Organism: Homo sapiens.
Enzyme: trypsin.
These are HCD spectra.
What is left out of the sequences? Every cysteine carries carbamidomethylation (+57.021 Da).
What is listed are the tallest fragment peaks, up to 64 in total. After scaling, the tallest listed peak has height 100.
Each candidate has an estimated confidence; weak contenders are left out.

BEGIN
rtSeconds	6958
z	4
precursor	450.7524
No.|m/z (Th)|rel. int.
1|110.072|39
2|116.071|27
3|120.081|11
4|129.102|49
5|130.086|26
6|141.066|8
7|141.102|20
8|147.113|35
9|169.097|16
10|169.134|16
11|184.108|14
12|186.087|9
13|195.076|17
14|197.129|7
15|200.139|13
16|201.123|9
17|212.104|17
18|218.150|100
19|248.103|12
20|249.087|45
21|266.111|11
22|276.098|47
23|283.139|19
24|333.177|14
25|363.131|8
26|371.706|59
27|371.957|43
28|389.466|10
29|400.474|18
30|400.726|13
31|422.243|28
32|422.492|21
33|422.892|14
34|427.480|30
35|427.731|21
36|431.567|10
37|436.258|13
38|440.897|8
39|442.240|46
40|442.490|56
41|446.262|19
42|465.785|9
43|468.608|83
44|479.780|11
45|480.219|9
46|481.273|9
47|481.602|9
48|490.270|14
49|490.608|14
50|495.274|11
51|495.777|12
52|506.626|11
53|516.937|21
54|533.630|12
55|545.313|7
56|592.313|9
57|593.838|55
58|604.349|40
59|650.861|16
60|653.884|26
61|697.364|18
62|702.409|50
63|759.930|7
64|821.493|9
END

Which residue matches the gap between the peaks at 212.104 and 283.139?
Observed difference: 71.035. Matching residue: alanine (A). Residue mass: 71.037.

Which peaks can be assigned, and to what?
147.113 y1 +K, 218.150 y2 +A, 333.177 y3 +D, 446.262 y4 +L, 697.364 y7 +GGH, 604.349 y11++, 653.884 y12++ +V, 436.258 y12+++, 702.409 y13++ +P, 468.608 y13+++, 506.626 y14+++ +N, 422.243 y16++++ +PA, 212.104 b2 +NP, 283.139 b3 +A, 495.777 b9++, 129.102 y1-H2O, 130.086 y1-NH3, 200.139 y2-H2O, 201.123 y2-NH3, 195.076 b2-NH3, 266.111 b3-NH3, 184.108 a2, 110.072 immonium H, 422.492 y16++++ iso1

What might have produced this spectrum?
1. NPANPVQRILGGHLDAK, probability 99%